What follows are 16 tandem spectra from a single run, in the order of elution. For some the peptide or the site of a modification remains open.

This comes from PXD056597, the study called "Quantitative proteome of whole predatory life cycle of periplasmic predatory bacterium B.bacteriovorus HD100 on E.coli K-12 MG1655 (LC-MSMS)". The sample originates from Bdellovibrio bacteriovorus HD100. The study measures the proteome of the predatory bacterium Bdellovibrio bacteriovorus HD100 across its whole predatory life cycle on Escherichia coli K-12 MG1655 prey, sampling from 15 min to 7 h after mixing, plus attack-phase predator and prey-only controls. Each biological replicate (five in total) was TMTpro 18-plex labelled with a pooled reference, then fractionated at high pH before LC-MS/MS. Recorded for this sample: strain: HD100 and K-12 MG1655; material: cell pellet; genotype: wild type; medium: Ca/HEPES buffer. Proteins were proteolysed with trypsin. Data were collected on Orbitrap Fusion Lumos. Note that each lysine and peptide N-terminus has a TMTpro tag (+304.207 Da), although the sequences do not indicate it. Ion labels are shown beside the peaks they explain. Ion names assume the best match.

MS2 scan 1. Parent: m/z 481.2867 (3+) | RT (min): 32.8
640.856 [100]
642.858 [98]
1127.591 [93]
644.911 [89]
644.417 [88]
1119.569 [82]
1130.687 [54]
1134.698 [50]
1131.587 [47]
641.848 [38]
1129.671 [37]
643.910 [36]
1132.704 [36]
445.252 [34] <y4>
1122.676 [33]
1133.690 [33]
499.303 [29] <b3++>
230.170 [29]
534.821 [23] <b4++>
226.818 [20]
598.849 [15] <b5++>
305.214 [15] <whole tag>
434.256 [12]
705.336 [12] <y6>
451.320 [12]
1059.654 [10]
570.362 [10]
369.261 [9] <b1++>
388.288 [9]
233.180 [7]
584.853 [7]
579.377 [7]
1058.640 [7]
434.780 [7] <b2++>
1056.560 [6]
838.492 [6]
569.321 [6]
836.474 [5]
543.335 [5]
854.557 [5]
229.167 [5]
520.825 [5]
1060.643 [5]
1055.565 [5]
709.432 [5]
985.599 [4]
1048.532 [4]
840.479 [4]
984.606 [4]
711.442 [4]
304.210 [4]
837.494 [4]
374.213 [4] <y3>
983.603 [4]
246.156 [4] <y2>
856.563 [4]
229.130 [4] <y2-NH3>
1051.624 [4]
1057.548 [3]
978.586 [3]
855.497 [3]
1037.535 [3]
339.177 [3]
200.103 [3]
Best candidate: KMEAQAR (prob. 90%)
Modified residues: only the fixed ones
Mass error: +1.0 ppm

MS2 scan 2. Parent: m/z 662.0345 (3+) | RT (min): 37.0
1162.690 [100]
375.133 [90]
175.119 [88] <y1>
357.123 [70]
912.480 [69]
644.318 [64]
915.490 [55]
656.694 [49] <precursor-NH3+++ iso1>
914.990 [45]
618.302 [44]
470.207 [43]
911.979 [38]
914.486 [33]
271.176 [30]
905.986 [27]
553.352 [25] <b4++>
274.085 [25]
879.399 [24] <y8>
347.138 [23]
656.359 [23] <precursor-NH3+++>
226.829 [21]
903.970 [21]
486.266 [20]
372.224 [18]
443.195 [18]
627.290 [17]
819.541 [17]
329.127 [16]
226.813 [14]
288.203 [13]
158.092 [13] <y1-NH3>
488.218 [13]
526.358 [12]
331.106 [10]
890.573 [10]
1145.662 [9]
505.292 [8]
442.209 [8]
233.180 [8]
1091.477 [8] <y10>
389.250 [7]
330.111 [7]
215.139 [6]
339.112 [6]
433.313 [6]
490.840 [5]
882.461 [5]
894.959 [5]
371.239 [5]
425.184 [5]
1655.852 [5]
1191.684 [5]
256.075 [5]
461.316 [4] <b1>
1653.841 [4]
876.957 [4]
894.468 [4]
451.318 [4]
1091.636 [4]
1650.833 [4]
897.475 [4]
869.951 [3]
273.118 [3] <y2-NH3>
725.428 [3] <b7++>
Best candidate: RKPDNVMSASDR (prob. 90%)
Modified residues: only the fixed ones
Mass error: -0.0 ppm

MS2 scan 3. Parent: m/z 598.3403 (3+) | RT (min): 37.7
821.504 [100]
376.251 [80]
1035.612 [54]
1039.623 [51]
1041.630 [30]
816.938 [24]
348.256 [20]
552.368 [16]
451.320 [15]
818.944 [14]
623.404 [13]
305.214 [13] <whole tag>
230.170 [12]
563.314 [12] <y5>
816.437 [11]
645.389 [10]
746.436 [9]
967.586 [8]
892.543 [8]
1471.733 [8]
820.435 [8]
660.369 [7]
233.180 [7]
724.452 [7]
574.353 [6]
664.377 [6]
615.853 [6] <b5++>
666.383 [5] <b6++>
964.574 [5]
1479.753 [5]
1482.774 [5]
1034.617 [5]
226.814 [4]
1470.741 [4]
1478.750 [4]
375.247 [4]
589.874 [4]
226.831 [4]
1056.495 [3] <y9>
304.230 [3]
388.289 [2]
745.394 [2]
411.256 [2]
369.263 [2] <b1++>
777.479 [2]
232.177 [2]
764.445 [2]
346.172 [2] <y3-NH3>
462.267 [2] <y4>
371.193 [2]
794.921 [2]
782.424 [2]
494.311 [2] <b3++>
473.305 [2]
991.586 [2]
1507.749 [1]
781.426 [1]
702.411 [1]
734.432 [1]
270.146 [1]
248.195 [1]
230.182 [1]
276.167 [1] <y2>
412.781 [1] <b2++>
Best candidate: KSYQDTVSTR (prob. 90%)
Modified residues: only the fixed ones
Mass error: +0.8 ppm

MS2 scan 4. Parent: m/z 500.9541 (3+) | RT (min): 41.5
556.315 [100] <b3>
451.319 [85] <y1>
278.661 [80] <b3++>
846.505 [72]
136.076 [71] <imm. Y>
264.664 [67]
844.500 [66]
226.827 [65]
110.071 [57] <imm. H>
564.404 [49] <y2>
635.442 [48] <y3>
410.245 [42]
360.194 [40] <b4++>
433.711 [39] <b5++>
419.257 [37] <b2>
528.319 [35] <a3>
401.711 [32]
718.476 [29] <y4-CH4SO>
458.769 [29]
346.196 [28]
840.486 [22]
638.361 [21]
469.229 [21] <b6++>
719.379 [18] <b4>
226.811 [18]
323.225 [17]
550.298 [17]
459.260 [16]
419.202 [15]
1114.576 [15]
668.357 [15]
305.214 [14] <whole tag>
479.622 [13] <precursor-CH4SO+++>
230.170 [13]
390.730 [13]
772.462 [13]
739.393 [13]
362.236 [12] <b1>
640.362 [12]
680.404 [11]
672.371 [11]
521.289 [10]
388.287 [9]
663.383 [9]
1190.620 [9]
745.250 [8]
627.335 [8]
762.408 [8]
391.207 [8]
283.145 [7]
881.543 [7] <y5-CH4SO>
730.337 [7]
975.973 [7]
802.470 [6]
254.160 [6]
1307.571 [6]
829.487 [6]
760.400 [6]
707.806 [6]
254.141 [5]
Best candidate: GGHYM(ox)ALK (prob. 99%)
Modified residues: oxidation on M5
Mass error: -0.7 ppm

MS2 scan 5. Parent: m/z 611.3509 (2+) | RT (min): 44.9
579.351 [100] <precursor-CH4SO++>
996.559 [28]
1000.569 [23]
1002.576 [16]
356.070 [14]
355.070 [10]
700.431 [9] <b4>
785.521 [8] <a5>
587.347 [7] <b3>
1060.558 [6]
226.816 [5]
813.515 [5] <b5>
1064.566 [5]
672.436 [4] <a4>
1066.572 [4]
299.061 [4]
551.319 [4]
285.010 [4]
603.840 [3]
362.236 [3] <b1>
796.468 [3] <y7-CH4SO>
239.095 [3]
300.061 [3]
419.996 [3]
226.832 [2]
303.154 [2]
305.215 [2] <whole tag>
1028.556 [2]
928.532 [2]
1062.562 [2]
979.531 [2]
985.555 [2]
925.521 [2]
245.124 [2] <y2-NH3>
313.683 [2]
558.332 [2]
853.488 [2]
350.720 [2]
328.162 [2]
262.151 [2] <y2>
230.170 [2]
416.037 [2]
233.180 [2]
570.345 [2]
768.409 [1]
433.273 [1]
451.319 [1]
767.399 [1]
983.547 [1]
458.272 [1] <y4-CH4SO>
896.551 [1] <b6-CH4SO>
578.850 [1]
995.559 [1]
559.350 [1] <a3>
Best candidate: GPQIIM(ox)SR (prob. 90%)
Modified residues: oxidation on M6
Mass error: +0.1 ppm

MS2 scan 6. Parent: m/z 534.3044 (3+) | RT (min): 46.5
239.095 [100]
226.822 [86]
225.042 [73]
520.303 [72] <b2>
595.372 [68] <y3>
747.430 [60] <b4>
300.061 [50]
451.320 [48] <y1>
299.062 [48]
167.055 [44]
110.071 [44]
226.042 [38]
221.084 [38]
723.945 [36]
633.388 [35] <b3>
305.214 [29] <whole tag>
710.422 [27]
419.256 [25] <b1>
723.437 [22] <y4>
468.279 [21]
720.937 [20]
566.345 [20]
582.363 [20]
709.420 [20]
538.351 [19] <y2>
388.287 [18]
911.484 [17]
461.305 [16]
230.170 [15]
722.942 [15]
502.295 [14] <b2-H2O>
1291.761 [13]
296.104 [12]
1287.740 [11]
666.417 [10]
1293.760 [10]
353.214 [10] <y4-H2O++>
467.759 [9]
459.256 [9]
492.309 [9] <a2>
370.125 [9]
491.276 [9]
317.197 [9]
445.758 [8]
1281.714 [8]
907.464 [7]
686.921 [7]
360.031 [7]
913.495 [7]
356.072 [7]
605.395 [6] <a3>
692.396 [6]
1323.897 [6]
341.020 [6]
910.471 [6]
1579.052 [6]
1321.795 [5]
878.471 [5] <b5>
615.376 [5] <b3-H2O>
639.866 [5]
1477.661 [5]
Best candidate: NTINMQGSK (prob. 99%)
Modified residues: only the fixed ones
Mass error: +0.9 ppm

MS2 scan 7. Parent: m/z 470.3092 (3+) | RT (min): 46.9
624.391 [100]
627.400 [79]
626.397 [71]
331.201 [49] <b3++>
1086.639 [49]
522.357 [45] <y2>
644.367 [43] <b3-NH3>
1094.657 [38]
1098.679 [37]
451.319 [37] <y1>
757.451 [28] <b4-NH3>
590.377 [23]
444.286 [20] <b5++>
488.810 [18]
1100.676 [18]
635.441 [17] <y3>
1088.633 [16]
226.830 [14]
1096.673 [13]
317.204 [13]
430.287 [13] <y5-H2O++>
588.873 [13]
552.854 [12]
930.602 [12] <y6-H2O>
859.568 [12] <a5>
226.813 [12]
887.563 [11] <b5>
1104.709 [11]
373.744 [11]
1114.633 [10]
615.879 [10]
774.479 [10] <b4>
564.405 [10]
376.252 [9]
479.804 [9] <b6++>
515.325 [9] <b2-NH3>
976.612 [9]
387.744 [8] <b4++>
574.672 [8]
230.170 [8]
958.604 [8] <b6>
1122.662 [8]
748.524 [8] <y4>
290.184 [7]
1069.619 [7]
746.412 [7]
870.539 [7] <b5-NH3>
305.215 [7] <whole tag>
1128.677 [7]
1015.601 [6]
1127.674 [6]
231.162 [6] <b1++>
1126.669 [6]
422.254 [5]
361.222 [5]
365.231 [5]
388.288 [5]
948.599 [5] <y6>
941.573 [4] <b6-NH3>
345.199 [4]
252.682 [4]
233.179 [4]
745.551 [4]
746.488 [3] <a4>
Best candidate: RAEIIAK (prob. 70%); or ARELLAK (prob. 25%)

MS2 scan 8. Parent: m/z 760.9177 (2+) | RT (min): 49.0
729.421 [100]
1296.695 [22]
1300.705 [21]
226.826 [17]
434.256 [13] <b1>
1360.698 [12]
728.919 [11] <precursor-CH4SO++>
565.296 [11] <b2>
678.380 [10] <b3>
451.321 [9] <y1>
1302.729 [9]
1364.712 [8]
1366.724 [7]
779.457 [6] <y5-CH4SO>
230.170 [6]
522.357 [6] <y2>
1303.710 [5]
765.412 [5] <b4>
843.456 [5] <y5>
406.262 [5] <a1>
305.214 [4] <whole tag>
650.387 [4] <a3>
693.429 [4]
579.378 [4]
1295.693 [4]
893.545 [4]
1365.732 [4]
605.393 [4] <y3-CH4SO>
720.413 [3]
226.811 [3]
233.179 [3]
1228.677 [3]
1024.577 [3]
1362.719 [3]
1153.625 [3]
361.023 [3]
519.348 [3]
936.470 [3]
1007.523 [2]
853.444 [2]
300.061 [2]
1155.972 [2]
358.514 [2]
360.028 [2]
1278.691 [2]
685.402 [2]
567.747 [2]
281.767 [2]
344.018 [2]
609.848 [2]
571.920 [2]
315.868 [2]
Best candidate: EMISSM(ox)AK (prob. 99%)
Modified residues: oxidation on M6
Mass error: -1.8 ppm

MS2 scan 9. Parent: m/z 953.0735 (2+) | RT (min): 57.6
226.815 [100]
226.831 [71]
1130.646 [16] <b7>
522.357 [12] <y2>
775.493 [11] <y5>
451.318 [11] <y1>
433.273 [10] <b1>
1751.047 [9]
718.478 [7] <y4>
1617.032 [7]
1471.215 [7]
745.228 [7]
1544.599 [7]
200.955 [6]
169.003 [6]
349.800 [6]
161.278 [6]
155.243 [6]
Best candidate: QTIQQNLGPVAK (prob. 90%)
Modified residues: only the fixed ones
Mass error: -0.8 ppm

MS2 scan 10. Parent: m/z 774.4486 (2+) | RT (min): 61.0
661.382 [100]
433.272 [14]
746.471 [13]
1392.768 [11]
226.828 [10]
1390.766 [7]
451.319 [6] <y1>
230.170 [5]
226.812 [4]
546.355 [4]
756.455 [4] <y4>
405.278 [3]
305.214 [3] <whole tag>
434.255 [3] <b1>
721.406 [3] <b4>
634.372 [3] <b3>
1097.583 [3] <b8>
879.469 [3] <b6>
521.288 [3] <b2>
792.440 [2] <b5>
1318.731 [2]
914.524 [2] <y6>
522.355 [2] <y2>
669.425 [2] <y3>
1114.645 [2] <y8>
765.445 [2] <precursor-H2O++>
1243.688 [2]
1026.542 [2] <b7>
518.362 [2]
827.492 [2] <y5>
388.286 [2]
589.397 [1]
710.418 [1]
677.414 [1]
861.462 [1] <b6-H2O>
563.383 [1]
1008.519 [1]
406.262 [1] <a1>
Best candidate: ESLSASFAK (prob. 99%)
Modified residues: only the fixed ones
Mass error: -1.7 ppm

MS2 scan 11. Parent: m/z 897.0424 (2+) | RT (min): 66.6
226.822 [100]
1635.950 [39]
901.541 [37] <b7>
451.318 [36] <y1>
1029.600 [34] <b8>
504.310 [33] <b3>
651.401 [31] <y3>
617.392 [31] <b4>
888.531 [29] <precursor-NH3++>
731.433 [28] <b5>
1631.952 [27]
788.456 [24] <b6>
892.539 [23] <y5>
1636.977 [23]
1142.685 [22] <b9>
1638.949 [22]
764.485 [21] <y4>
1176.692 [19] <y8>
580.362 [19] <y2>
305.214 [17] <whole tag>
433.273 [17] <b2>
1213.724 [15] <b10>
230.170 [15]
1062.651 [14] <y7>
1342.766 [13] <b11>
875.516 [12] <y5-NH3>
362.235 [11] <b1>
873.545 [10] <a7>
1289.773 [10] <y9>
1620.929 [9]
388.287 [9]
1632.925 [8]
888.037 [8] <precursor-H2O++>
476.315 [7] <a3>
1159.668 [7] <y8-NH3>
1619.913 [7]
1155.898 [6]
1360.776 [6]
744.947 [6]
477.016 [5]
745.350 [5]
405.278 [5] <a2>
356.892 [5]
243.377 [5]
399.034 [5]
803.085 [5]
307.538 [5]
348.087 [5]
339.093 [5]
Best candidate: GAALNGIQIAEK (prob. 99%)
Modified residues: only the fixed ones
Mass error: -0.1 ppm

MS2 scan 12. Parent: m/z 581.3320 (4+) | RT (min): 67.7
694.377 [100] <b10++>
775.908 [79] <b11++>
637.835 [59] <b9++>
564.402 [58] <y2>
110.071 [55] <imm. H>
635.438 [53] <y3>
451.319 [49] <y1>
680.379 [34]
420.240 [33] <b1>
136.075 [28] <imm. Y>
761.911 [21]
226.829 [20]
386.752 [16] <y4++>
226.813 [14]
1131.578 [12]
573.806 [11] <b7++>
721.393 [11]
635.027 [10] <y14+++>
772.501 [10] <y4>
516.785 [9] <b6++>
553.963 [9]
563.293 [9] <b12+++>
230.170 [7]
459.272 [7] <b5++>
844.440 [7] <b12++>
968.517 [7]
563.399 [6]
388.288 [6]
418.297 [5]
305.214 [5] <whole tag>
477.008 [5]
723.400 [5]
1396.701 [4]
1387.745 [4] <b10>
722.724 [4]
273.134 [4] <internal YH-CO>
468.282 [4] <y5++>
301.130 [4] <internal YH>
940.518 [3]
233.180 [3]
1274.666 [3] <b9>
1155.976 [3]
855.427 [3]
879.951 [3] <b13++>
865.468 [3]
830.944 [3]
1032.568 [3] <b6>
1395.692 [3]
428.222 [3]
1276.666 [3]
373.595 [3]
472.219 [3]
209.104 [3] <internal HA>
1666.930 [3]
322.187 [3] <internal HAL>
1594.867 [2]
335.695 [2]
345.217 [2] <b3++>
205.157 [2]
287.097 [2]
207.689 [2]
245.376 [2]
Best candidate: DLRLDDNAGLYHALK (prob. 99%)
Modified residues: only the fixed ones
Mass error: +0.0 ppm

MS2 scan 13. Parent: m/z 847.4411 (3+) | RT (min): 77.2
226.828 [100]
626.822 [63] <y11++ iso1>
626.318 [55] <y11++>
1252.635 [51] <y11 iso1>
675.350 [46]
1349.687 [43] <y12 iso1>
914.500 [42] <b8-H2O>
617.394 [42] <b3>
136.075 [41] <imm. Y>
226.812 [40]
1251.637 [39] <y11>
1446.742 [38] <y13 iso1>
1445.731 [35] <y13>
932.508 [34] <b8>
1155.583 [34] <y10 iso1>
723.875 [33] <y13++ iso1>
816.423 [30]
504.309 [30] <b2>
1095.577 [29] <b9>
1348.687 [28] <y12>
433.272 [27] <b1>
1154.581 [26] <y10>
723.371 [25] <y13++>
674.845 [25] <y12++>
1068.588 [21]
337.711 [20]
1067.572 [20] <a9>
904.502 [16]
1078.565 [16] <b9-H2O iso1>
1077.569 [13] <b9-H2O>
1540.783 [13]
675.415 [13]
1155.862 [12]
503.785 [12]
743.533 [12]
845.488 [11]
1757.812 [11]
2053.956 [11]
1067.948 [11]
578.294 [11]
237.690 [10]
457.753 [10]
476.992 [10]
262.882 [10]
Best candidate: QALGGGGSYPPPPSYGSVELFR (prob. 90%)
Modified residues: only the fixed ones
Mass error: -0.7 ppm

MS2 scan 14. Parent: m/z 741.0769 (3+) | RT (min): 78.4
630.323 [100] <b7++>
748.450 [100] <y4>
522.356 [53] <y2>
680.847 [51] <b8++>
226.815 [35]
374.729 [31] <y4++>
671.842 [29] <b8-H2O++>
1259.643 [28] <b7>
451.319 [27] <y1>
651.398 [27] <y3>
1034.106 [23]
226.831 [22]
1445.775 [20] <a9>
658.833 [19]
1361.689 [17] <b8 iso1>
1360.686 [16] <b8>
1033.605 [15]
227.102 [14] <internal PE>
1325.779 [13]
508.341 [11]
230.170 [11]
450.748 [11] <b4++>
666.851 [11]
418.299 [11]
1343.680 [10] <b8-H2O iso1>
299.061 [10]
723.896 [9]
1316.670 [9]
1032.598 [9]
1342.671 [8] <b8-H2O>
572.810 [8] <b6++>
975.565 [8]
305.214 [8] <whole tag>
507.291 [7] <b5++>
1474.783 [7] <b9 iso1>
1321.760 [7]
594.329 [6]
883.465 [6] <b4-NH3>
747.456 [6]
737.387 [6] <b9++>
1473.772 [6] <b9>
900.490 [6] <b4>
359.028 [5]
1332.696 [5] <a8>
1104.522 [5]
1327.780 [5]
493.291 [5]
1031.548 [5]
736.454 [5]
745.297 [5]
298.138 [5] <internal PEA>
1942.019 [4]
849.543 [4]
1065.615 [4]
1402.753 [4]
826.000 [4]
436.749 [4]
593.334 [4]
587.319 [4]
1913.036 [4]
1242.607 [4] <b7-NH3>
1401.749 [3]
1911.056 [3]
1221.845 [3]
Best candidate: RFYEIMDTIPEAK (prob. 99%)
Modified residues: only the fixed ones
Mass error: -0.9 ppm

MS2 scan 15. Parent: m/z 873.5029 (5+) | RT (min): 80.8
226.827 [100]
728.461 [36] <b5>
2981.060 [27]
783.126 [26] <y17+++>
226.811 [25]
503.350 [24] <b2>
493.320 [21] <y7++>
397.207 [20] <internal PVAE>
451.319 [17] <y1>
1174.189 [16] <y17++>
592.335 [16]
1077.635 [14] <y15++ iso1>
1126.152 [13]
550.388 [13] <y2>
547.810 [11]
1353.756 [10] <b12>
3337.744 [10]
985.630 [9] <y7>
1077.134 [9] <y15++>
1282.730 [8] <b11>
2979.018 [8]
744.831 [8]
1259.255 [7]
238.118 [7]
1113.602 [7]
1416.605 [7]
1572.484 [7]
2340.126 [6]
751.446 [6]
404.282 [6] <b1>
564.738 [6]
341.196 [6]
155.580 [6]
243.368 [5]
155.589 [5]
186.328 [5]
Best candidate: VVPGAPASEAVAPVAEVPAPPPPKPEPSMPPAAVVK (prob. 90%)
Modified residues: only the fixed ones
Mass error: -1.5 ppm

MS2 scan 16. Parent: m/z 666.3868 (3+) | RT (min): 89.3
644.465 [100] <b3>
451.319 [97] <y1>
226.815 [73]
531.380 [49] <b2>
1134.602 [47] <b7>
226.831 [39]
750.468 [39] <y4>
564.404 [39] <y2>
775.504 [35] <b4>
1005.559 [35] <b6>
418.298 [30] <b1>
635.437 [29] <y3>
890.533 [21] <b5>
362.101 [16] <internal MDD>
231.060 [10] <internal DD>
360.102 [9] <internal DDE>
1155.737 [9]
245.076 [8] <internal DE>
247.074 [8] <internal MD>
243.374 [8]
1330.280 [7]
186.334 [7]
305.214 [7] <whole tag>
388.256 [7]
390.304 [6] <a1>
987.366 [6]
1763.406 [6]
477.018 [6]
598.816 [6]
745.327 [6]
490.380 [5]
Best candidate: ILLMDDEIDALK (prob. 99%)
Modified residues: only the fixed ones
Mass error: -1.3 ppm